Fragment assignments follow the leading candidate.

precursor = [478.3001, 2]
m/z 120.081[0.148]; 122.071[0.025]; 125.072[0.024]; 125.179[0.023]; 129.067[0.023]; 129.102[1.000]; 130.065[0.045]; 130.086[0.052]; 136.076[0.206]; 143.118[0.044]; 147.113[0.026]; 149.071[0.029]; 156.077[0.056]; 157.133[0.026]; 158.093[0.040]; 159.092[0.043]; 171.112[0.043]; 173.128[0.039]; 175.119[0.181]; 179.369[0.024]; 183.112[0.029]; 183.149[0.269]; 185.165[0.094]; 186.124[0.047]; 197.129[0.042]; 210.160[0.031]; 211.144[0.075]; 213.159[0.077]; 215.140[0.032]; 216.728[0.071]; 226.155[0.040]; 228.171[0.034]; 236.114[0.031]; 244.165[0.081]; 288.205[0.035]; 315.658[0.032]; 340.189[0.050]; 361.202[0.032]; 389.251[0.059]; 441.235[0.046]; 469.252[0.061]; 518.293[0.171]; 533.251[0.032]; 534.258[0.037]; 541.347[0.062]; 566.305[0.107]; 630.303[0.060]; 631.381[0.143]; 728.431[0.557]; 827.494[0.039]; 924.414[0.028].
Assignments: 158.093 -> y(1)-NH3, 175.119 -> y(1), 210.160 -> b(2)-H2O, 211.144 -> b(2)-NH3, 228.171 -> b(2), 288.205 -> y(2), 340.189 -> PIE internal, 389.251 -> y(3), 441.235 -> PIET internal, 518.293 -> y(4), 631.381 -> y(5), 728.431 -> y(6), 827.494 -> y(7)
Interpretation: KVPIETIR
Probability correct: 99%
Chemical formula: C43H78N12O12
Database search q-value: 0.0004
Precursor neutral mass: 954.586 Da

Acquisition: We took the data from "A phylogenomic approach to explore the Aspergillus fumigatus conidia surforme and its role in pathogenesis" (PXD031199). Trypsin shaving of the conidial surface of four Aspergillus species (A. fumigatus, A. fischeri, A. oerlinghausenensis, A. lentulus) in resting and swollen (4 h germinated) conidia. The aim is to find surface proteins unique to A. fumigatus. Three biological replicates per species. Conditions of this sample: material: conidial surface peptides (trypsin shaving); medium: potato dextrose agar. The enzyme used for digestion was trypsin. Acquired on Q Exactive HF.